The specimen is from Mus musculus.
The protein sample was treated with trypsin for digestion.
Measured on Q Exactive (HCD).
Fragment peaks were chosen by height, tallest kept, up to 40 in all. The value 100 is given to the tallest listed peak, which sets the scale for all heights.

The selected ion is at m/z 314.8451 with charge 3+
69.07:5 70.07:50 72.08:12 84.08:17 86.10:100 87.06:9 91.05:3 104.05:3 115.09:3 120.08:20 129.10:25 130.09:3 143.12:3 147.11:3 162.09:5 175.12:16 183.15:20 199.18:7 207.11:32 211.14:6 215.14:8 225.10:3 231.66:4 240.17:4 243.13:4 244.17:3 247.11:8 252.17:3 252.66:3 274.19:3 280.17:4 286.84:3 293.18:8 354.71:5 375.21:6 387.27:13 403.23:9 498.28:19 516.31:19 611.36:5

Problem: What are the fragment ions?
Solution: 175.12 y1+ +R | 274.19 y2+ +V | 498.28 y4+ +SH | 611.36 y5+ +I | 354.71 y6++ +P | 207.11 a2+ | 183.15 internal PI-CO | 211.14 internal PI | 225.10 internal SH | 70.07 P immonium | 72.08 V immonium | 86.10 L/I immonium | 120.08 F immonium

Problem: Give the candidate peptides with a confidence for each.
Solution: SFPISHVR
Chance of being right: 0.99

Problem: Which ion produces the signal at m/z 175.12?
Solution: m/z 175.12 corresponds to y1+, i.e. the last residue (R), charge 1+.